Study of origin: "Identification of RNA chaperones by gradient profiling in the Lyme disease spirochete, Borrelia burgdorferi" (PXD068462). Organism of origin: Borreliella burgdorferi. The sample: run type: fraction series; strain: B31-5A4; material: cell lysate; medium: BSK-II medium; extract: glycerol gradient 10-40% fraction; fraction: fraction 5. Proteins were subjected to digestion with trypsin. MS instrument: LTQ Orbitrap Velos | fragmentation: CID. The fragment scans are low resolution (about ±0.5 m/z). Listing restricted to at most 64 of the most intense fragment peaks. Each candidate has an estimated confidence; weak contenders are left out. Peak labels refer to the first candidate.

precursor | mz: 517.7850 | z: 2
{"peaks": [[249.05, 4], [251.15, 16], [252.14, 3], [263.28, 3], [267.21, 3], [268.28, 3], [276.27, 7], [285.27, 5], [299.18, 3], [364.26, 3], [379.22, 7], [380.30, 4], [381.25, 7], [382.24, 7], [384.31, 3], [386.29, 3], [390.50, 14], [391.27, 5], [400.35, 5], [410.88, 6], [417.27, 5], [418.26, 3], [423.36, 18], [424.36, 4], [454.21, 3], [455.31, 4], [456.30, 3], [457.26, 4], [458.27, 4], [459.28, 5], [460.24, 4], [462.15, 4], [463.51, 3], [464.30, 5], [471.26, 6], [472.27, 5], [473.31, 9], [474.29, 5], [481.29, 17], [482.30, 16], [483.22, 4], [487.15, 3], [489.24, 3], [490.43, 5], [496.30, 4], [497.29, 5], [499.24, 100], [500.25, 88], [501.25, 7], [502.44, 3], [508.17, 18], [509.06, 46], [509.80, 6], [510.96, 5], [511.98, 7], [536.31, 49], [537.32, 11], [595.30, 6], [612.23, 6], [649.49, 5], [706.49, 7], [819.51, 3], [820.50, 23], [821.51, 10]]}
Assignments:
276.27,y2
386.29,b4
423.36,y3
424.36,y3 iso1
481.29,b5-H2O
499.24,b5
509.06,parent-H2O²⁺
536.31,y4
537.32,y4 iso1
595.30,b6-NH3
649.49,y5
706.49,y6
820.50,y7
821.51,y7 iso1
Potential peptides: {"VDNGILFTR": 0.99}
Molecular formula: C46H75N13O14
Theoretical neutral mass: 1033.5556 Da
Intensity explained: 46%
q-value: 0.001
From protein: DNA-directed RNA polymerase subunit beta' (rpoC, O51349)
Location: 931-939
Species: Borreliella burgdorferi
Stretches of unproven order: V1-D2, T8-R9